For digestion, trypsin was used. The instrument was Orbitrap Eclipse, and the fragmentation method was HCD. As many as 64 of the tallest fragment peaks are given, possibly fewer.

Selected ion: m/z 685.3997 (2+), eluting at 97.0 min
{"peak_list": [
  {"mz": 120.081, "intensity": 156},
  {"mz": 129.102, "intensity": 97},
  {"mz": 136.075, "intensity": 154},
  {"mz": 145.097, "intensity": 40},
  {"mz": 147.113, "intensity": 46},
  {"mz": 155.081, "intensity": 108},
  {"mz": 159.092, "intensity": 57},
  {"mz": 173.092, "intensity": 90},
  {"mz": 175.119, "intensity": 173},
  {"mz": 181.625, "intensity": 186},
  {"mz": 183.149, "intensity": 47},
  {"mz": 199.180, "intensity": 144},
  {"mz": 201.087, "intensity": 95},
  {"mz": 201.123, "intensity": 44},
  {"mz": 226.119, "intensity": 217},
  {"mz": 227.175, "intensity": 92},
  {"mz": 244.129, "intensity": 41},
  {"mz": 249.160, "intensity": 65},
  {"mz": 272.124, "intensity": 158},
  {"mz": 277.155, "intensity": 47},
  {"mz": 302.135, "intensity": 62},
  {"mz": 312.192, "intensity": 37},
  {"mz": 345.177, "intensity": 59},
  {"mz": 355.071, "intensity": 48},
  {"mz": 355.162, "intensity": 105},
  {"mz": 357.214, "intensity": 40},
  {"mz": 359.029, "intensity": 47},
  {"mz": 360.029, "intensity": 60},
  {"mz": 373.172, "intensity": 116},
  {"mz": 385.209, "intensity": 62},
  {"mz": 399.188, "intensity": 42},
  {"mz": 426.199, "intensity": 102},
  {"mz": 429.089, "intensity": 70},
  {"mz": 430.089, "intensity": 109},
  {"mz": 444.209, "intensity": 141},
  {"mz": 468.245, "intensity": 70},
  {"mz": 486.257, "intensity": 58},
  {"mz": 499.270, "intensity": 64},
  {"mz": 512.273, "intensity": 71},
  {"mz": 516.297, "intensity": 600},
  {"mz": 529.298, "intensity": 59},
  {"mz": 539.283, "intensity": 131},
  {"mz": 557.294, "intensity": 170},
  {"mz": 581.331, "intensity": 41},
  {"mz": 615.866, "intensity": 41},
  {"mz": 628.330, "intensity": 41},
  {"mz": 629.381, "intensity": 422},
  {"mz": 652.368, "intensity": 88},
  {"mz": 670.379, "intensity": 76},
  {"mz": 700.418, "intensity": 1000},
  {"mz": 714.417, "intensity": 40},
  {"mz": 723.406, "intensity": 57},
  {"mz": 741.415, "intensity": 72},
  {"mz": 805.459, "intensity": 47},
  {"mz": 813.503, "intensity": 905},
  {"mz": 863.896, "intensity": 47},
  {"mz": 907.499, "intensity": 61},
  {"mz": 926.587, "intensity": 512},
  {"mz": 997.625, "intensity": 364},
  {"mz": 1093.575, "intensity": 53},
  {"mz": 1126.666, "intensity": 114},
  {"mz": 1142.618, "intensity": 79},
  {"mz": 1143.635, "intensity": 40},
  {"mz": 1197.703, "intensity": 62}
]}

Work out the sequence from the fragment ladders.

Precursor m/z = 685.3997, charge = 2+, neutral mass = 1368.785 Da.

y ions in order from the C-terminus, measured from water plus a proton (19.018):
y1 175.119: +156.101 = R
y? 516.297: +341.178 = a gap, left open
y? 629.381: +113.084 = L/I
y? 700.418: +71.037 = A
y? 813.503: +113.085 = L/I
y? 926.587: +113.084 = L/I
y? 997.625: +71.038 = A
y? 1126.666: +129.041 = E
y? 1197.703: +71.037 = A
From the last y ion to the intact peptide (MH+): 172.09 = a gap consistent with A + T

The b ladder begins at 1.007 (a proton) and is read from the N-terminus:
b2 173.092: +172.085 = a gap consistent with A + T
b3 244.129: +71.037 = A
b4 373.172: +129.043 = E
b5 444.209: +71.037 = A
b6 557.294: +113.085 = L/I
b7 670.379: +113.085 = L/I
b8 741.415: +71.036 = A

That gives [172.085]AEALLAL[341.178]R; these steps do not settle the rest. Any L could be I.

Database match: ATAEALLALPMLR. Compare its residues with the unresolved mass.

172.085: AT, 172.085 by calculation
341.178: PML, 341.177 by calculation
Peptide mass: 1368.780 Da (calculated).

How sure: secure, 99%
What each peak is:
| m/z | ion |
|---|---|
| 175.119 | y1 |
| 516.297 | y4 |
| 629.381 | y5 |
| 700.418 | y6 |
| 813.503 | y7 |
| 926.587 | y8 |
| 997.625 | y9 |
| 1126.666 | y10 |
| 1197.703 | y11 |
| 173.092 | b2 |
| 244.129 | b3 |
| 373.172 | b4 |
| 444.209 | b5 |
| 557.294 | b6 |
| 670.379 | b7 |
| 741.415 | b8 |
| 499.270 | y4-NH3 |
| 155.081 | b2-H2O |
| 226.119 | b3-H2O |
| 355.162 | b4-H2O |
| 426.199 | b5-H2O |
| 539.283 | b6-H2O |
| 652.368 | b7-H2O |
| 723.406 | b8-H2O |
| 145.097 | a2 |
| 345.177 | a4 |
| 529.298 | a6 |
| 199.180 | LL-CO internal |
| 201.087 | AE internal |
| 227.175 | LL internal |
| 272.124 | AEA internal |
| 302.135 | TAE internal |
| 385.209 | AEAL internal |